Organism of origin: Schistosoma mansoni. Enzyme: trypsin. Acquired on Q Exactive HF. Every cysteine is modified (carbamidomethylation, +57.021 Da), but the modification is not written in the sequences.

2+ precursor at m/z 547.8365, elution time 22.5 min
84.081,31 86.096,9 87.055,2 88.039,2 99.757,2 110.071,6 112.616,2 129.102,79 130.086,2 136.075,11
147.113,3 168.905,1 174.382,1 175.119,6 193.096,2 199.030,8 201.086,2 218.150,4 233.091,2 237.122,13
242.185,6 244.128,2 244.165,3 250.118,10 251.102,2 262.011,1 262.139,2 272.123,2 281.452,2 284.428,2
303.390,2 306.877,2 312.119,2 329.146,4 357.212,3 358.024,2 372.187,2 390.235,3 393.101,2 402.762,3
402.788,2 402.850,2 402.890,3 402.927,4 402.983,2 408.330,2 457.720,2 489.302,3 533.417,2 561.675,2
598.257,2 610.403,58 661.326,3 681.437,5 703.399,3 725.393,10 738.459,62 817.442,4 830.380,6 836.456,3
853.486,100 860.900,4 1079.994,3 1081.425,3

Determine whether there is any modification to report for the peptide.
No, none to report.

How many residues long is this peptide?
The peptide has 10 residues.

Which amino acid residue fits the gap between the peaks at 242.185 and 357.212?
For a gap of 115.027, the match is aspartate (D), with residue mass 115.027.

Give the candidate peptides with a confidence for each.
LKDGAPLRPK
Match confidence: 0.99
Alternative assignments: nothing close

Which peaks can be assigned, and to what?
853.49 [y8]; 129.10 [y1-18]; 738.46 [y7]; 610.40 [y5]; 84.08 [Imm-K-17]; 86.10 [Imm-L/I]; 242.19 [b2]; 681.44 [y6]; 147.11 [y1]; 836.46 [y8-17]; 357.21 [b3]; 244.17 [y2]; 88.04 [Imm-D]; 130.09 [y1-17]; 372.19 [internal KDGA]; 244.13 [internal KD]
Apparently also in the isolation window: NYNDVVKDK, 2+, precursor 547.78. Ions: 262.14 [y2]; 390.24 [y3]; 489.30 [y4]; 703.40 [y6]; 817.44 [y7]